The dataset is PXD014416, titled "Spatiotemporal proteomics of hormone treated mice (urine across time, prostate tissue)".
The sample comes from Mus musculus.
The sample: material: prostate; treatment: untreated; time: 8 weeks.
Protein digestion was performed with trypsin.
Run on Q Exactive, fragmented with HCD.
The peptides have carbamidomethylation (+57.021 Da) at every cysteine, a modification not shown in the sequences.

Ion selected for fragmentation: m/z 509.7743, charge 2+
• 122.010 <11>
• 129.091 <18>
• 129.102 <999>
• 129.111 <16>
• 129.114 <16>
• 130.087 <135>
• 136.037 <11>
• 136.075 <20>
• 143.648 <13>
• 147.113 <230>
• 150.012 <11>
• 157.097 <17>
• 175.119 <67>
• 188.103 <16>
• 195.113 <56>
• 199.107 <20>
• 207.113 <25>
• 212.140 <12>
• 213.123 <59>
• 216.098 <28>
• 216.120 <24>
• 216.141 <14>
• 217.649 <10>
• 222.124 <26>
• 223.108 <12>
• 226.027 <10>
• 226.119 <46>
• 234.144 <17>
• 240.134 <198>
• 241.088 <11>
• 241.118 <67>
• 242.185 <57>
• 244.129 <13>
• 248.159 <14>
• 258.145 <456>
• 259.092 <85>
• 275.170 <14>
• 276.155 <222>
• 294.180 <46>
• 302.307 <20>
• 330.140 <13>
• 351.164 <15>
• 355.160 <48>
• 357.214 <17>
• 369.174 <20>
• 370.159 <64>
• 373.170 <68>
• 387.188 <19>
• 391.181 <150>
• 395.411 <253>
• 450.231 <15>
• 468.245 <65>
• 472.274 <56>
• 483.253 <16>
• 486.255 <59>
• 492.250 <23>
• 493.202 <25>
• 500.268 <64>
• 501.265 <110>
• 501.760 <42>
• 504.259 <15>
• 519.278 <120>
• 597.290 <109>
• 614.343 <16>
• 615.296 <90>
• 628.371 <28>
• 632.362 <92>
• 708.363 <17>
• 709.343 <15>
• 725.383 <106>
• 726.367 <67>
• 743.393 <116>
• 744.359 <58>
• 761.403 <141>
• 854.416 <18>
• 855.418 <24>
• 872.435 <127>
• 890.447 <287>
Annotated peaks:
- 147.113: y1
- 276.155: y2
- 391.181: y3
- 519.278: y4
- 632.362: y5
- 761.403: y6
- 890.447: y7
- 258.145: b2
- 387.188: b3
- 500.268: b4
- 628.371: b5
- 743.393: b6
- 872.435: b7
- 129.102: y1-H2O
- 130.087: y1-NH3
- 373.170: y3-H2O
- 240.134: b2-H2O
- 241.118: b2-NH3
- 369.174: b3-H2O
- 370.159: b3-NH3
- 725.383: b6-H2O
- 726.367: b6-NH3
- 855.418: b7-NH3
- 472.274: a4
- 501.265: precursor-NH3 2+
- 242.185: int IK
- 244.129: int KD
- 259.092: int EE
- 357.214: int IKD
- 486.255: int EIKD
Peptide: KEEIKDEK, probability 99%
Molecular formula: C43H75N11O17; Precursor mass error: -0.2 ppm; Cleavages seen: 7 of 7; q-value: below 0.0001; Protein: Caldesmon 1 (Cald1, E9QA15); Position in protein: 437-444; Organism: Mus musculus; Residues the ladder does not order: none